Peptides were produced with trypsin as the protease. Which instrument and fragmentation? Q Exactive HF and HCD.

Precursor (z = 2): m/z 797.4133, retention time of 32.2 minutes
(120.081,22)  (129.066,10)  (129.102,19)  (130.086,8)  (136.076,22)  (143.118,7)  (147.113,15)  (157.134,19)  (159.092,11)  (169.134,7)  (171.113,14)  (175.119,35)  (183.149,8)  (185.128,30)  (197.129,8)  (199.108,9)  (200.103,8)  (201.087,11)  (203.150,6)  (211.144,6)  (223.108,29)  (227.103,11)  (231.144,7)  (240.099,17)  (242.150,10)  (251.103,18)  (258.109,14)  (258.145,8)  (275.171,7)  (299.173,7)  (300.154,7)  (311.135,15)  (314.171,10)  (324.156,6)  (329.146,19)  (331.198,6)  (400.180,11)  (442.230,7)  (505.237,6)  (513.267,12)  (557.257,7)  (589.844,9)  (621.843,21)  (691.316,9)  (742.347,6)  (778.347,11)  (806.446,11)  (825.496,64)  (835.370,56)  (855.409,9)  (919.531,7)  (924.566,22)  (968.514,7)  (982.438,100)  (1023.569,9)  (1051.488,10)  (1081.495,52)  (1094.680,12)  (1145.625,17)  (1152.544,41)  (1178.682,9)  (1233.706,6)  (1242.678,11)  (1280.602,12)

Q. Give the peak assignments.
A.
129.102,y1-H2O+
130.086,y1-NH3+
136.076,immonium Y
147.113,y1+
223.108,a2+
251.103,b2+
258.145,y2-NH3+
275.171,y2+
324.156,a3+
589.844,y11-CH4SO++
621.843,y11++
806.446,y7+
919.531,y8+
1145.625,y10+
1178.682,y11-CH4SO+
1242.678,y11+

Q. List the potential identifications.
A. SYTPPEISAM(ox)ILQK
Confidence in the match: confident
Also possible: n/a

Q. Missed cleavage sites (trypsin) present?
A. There are none.

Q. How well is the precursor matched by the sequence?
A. Compared with the calculated m/z (797.4133), the error amounts to 0.0 ppm.

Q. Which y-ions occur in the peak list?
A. y1, y2, y7, y8, y10 and y11.